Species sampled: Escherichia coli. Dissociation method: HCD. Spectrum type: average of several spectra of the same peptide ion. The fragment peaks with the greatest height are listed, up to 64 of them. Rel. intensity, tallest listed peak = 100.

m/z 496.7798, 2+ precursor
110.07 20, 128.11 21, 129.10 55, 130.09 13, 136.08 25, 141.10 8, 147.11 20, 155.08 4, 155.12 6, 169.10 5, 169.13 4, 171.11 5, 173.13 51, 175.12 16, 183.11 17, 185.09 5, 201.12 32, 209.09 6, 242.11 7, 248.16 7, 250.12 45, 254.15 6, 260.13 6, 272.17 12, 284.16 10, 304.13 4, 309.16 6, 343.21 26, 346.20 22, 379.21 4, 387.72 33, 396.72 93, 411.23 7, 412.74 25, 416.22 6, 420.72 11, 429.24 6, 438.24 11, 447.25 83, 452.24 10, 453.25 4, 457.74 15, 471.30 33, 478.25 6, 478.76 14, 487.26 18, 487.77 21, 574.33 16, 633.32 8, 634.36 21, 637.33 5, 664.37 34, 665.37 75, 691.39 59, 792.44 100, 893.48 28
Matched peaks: y1+ 175.12; y2+ 272.17; y3+ 343.21; y4+ 471.30; y5+ 634.36; y6+ 691.39; y6++ 346.20; y7+ 792.44; y7++ 396.72; y8+ 893.48; y8++ 447.25; b2+ 201.12; y7-H2O++ 387.72; y8-H2O++ 438.24; b2-H2O+ 183.11; b3-H2O+ 284.16; b6-NH3+ 633.32; a2+ 173.13; prec-H2O++ 487.77; internal-AP-CO 141.10; internal-AP 169.10; internal-TTG-H2O 242.11; internal-TTG 260.13; Y immonium 136.08
Call: VTTGYKAPR, confident, 99%
Mods: none
Share of listed intensity explained: 60%
Bonds covered: 8 of 8
Residues whose order the peaks leave open: none